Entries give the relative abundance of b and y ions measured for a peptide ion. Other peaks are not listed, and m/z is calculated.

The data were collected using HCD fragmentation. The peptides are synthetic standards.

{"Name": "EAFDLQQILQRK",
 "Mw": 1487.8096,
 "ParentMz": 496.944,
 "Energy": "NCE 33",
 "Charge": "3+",
 "peakList": [[147.113, 14, "y1"], [201.087, 7, "b2"], [216.140, 2, "y3^2"], [272.682, 3, "y4^2"], [303.214, 12, "y2"], [329.224, 3, "y5^2"], [393.253, 6, "y6^2"], [431.272, 25, "y3"], [457.283, 23, "y7^2"], [513.825, 57, "y8^2"], [544.357, 44, "y4"], [571.338, 100, "y9^2"], [644.872, 40, "y10^2"], [657.441, 33, "y5"], [680.391, 5, "y11^2"], [785.499, 42, "y6"], [913.558, 15, "y7"]]}

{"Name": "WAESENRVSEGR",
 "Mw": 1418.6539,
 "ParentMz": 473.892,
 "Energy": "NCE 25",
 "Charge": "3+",
 "peakList": [[232.140, 5, "y2"], [258.124, 10, "b2"], [387.166, 1, "b3"], [409.217, 10, "y7^2"], [448.215, 4, "y4"], [473.739, 6, "y8^2"], [517.255, 32, "y9^2"], [547.283, 2, "y5"], [581.776, 92, "y10^2"], [617.295, 100, "y11^2"]]}

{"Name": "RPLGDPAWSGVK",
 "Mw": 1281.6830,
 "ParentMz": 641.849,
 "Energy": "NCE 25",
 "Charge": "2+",
 "peakList": [[147.113, 21, "y1"], [246.181, 7, "y2"], [254.161, 3, "b2"], [303.203, 11, "y3"], [390.235, 17, "y4"], [447.235, 3, "b8^2"], [490.751, 3, "b9^2"], [519.262, 8, "b10^2"], [539.294, 100, "b5"], [563.798, 1, "y11^2"], [568.796, 6, "b11^2"], [576.314, 5, "y5"], [707.383, 13, "b7"], [744.404, 89, "y7"], [893.463, 15, "b8"], [916.452, 1, "y9"], [980.495, 10, "b9"], [1029.536, 2, "y10"], [1037.516, 23, "b10"], [1126.589, 13, "y11"], [1136.585, 28, "b11"]]}

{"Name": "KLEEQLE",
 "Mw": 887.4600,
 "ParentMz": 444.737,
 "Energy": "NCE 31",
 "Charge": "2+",
 "peakList": [[148.060, 100, "y1"], [242.186, 11, "b2"], [261.145, 24, "y2"], [500.271, 19, "b4"], [628.330, 44, "b5"], [741.414, 16, "b6"]]}

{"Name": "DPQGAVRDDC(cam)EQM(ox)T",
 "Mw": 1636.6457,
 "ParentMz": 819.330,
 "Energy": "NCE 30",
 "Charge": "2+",
 "peakList": [[120.066, 3, "y1"], [213.087, 24, "b2"], [267.101, 100, "y2"], [341.146, 28, "b3"], [395.159, 21, "y3"], [398.167, 34, "b4"], [469.204, 52, "b5"], [557.733, 7, "b10^2"], [568.273, 26, "b6"], [622.254, 36, "b11^2"], [686.283, 80, "b12^2"], [724.374, 22, "b7"], [759.801, 35, "b13^2"], [761.817, 17, "y13^2"], [839.401, 24, "b8"], [954.428, 30, "b9"], [1070.388, 26, "y8"], [1114.458, 27, "b10"], [1169.456, 25, "y9"], [1240.493, 16, "y10"], [1243.501, 79, "b11"], [1297.515, 60, "y11"], [1371.559, 70, "b12"], [1425.573, 11, "y12"]]}